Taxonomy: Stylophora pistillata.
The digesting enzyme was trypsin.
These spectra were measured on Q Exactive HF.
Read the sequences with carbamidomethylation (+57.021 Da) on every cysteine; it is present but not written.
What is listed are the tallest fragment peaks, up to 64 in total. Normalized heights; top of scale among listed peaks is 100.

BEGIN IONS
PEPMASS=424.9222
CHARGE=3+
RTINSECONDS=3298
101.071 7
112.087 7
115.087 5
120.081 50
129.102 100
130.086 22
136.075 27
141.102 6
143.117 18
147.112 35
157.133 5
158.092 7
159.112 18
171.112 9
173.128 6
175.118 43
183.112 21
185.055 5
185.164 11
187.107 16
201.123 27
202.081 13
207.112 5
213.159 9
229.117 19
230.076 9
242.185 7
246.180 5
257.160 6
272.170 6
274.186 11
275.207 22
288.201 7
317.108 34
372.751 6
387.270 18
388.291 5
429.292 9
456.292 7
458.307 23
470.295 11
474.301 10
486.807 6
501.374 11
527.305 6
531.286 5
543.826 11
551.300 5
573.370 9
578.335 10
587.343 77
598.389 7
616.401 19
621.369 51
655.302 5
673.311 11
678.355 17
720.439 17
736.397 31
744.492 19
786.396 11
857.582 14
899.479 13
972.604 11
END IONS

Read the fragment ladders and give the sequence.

Precursor: m/z 424.9222; charge: 3+; neutral mass: 1271.745 Da.

Beginning at water plus a proton (19.018), read the y ions from the C-terminus:
y1 147.112: +128.094 = K
y2 275.207: +128.095 = K
y3 388.291: +113.084 = L/I
y4 501.374: +113.083 = L/I
y5 616.401: +115.027 = D
y6 744.492: +128.091 = K
y7 857.582: +113.090 = L/I
y8 972.604: +115.022 = D
From the last y ion up to MH+: 300.15 = residues not identified by this step

The steps fix {300.15}DLKDLLKK, where a mass stands for residues that they leave open. I and L are not distinguished.

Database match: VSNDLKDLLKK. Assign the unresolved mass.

300.15 Da is VSN, whose residues add up to 300.143.
The whole peptide comes to 1271.745 Da, against 1271.745 measured.

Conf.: very high
Ion assignments:
y1-H2O: 129.102
y1-NH3: 130.086
y1: 147.112
a2: 159.112
b2: 187.107
y2: 275.207
internal-SND: 317.108
y6++: 372.751
y3: 388.291
y7++: 429.292
internal-LKDL: 470.295
y8++: 486.807
y4: 501.374
y9++: 543.826
y10-H2O++: 578.335
y10++: 587.343
y5-H2O: 598.389
y5: 616.401
y6: 744.492
y7: 857.582
y8: 972.604